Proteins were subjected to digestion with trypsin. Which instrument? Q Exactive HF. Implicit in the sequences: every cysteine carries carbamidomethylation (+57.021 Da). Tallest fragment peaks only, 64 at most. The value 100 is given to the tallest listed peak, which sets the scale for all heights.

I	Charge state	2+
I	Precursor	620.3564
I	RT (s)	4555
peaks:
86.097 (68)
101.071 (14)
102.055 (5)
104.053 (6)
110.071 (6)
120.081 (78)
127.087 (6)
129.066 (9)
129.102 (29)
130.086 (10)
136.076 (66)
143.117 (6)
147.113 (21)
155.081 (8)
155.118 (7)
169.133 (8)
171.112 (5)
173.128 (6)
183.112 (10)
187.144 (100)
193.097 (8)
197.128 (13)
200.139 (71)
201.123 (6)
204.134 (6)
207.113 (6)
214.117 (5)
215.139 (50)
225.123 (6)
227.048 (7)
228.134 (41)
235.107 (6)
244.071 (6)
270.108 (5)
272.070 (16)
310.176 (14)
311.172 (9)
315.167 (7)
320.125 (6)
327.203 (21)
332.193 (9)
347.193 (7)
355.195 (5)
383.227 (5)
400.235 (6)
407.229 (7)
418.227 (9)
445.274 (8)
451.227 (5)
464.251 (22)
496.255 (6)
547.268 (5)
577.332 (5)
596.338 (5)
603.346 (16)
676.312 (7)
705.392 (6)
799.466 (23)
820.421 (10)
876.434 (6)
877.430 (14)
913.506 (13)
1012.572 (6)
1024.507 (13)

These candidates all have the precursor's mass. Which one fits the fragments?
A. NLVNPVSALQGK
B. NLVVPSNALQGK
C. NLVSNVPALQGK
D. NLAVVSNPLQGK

A

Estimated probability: 0.99
Peak assignments: 147.113 = y1, 204.134 = y2, 332.193 = y3, 445.274 = y4, 603.346 = y6, 799.466 = y8, 400.235 = y8++, 913.506 = y9, 1012.572 = y10, 228.134 = b2, 327.203 = b3, 129.102 = y1-H2O, 130.086 = y1-NH3, 315.167 = y3-NH3, 310.176 = b3-NH3, 200.139 = a2, 311.172 = internal VNP, 355.195 = internal PVSA, 596.338 = internal PVSALQ, 86.097 = L/I immonium, 101.071 = Q immonium
Probably co-isolated: TLFSIEEAAEK (2+, m/z 619.32): 215.139 = b2, 347.193 = y3, 418.227 = y4, 547.268 = y5, 676.312 = y6, 876.434 = y8